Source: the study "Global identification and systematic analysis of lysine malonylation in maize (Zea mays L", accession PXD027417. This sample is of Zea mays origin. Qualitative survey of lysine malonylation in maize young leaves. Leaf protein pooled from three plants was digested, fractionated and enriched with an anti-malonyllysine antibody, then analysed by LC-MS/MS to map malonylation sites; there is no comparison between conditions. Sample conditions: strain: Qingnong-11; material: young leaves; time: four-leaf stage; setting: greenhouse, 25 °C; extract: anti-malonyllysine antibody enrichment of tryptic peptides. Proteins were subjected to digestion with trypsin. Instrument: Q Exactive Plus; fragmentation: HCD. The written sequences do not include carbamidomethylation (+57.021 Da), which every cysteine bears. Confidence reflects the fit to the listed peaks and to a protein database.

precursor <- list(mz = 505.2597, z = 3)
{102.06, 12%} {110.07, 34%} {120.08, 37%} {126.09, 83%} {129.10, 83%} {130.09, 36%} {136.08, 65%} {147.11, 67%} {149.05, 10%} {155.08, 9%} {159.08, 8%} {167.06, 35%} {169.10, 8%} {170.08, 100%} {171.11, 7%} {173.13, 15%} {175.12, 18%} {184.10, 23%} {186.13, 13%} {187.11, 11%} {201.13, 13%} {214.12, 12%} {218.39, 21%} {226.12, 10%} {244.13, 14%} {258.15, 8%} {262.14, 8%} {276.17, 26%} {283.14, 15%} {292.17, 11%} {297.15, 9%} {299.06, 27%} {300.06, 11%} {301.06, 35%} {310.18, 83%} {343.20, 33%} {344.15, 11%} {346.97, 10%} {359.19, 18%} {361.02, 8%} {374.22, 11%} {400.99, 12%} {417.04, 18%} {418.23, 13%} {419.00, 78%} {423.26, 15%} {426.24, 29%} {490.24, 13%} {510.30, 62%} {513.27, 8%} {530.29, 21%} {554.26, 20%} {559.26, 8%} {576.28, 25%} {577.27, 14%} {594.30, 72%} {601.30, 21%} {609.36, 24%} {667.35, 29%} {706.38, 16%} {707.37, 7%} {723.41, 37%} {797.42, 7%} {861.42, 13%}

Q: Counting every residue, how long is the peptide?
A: 12 residues in total.

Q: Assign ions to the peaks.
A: 129.10 y1-H2O; 310.18 y2; 594.30 b10-NH3^2+; 147.11 y1; 136.08 imm. Y; 510.30 y4; 723.41 y6; 130.09 y1-NH3; 343.20 b3; 426.24 b4-CH4SO; 609.36 y5; 706.38 y6-NH3; 423.26 y3; 577.27 b5; 244.13 b2; 490.24 b4; 292.17 y2-H2O; 226.12 b2-H2O; 513.27 b5-CH4SO; 559.26 b5-H2O

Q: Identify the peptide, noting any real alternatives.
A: KDVM(ox)SK(mal)NVSIYK
Assignment confidence: 99%

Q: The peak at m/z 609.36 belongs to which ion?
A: The ion observed at m/z 609.36 is y5. It represents the last 5 residues (VSIYK), charge 1+.

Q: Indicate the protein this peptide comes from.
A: Malate dehydrogenase, cytoplasmic (Q08062), residues 100 to 111 (shared; other genes: 7).

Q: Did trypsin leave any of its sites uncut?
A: The peptide has 1, after K1.

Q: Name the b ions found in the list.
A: b2, b3, b4 and b5.